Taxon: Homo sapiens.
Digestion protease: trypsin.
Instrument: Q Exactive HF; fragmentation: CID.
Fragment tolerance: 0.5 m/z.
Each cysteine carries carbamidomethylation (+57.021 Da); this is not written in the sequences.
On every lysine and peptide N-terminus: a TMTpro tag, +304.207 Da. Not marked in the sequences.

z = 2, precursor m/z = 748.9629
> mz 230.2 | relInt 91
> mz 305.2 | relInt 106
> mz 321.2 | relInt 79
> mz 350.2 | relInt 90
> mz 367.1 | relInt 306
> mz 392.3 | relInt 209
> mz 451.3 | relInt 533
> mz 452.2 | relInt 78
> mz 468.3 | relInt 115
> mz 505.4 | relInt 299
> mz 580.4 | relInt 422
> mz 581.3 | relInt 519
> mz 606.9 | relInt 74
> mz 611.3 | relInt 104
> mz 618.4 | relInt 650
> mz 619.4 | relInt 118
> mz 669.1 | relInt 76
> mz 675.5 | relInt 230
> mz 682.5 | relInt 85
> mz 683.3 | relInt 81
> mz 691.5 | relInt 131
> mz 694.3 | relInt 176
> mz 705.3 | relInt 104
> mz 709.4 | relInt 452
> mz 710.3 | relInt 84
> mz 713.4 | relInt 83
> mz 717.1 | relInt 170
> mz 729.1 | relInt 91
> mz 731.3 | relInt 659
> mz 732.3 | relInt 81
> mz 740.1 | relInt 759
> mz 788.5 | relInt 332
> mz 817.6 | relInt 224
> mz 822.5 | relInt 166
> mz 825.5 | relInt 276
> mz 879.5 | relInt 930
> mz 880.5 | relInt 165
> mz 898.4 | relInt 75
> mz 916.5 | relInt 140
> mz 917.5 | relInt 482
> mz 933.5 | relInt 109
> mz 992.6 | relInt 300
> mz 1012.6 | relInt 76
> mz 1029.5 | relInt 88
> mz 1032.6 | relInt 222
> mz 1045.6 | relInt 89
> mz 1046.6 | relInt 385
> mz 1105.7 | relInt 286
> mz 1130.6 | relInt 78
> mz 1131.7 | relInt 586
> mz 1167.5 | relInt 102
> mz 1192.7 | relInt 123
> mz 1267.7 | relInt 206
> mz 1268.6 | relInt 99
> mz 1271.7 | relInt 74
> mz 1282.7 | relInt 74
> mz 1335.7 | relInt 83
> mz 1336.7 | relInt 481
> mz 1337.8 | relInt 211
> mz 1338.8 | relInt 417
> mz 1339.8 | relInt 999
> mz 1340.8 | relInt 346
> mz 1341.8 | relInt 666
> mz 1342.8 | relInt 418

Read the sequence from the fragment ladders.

The neutral mass of the precursor (m/z 748.9629, 2+) is 1495.911 Da.

y series, C-terminal residue first, counted from water plus a proton (19.018):
y1 451.3: +432.3 = K(+304.21)
y2 580.4: +129.1 = E
y3 709.4: +129.0 = E
y4 822.5: +113.1 = L/I
y5 879.5: +57.0 = G
y6 992.6: +113.1 = L/I
y7 1105.7: +113.1 = L/I
Gap from the last y ion to MH+: 391.2 = S with the terminal +304.21

Beginning at a proton (1.007), read the b ions from the N-terminus:
b1 392.3: +391.3 = S with the terminal +304.21
b2 505.4: +113.1 = L/I
b3 618.4: +113.0 = L/I
b4 675.5: +57.1 = G
b5 788.5: +113.0 = L/I
b6 917.5: +129.0 = E
b7 1046.6: +129.1 = E
Interval from the last b ion to the full peptide (MH+ less H2O): 432.3 = K(+304.21)

Answer: the peptide is SLLGLEEK, with calculated mass 1495.911 Da. Caveat: nothing in these steps tells L from I.

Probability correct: 0.99
Labelled peaks: 879.5 y5, 740.1 prec-H2O^2, 618.4 b3, 451.3 y1, 917.5 b6, 709.4 y3, 580.4 y2, 1046.6 b7, 788.5 b5, 992.6 y6, 505.4 b2, 1105.7 y7, 675.5 b4, 392.3 b1, 822.5 y4, 880.5 y5 13C, 619.4 b3 13C, 710.3 y3 13C, 452.2 y1 13C